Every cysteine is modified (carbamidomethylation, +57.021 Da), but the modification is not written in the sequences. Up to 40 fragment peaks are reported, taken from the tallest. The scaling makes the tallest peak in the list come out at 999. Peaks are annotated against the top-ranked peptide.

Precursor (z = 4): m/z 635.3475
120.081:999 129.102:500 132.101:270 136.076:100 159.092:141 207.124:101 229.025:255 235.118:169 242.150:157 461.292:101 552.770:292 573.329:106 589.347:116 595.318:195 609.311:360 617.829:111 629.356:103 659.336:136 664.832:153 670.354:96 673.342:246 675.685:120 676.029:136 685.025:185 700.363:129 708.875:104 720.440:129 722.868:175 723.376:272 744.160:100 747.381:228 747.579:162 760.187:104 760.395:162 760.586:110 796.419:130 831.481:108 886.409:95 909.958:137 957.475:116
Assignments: 132.101 is y1 +L, 720.440 is y6, 886.409 is b8, 957.475 is b9 +A, 552.770 is b10(2+) +F, 609.311 is b11(2+) +L, 673.342 is b12(2+) +Q, 722.868 is b13(2+) +V, 796.419 is b14(2+) +F, 909.958 is b16(2+) +VQ, 685.025 is b18(3+) +PH, 242.150 is y2-18, 831.481 is y7-17, 120.081 is b3-18(2+), 664.832 is b12-17(2+), 207.124 is internal PH-28, 235.118 is internal PH, 589.347 is internal PHIIQ, 723.376 is b13(2+) isotope
Candidate: KAGEDEKQAFLQVFVQPHIIQL, probable
Modified residues: none
Chemical formula: C117H184N30O33
Calculated monoisotopic mass: 2537.3642 Da
Mass error: -1.3 ppm
Backbone bonds with an ion: 10 of 21
Protein: Neural cell adhesion molecule 2 (NCAM2, O15394)
Location: 286-307
Protein's organism: Homo sapiens
Order not shown by the fragments: K1-Q8, V15-Q16, P17-H18, I19-Q21

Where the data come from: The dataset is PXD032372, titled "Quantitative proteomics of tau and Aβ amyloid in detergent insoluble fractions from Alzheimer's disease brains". Taxon: Homo sapiens. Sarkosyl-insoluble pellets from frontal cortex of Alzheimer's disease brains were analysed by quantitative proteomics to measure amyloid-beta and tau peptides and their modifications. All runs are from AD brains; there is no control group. The sample: material: frontal cortex; clinical group: Alzheimer's disease. Digestion protease: Lys-N. MS instrument: Orbitrap Eclipse | fragmentation: HCD.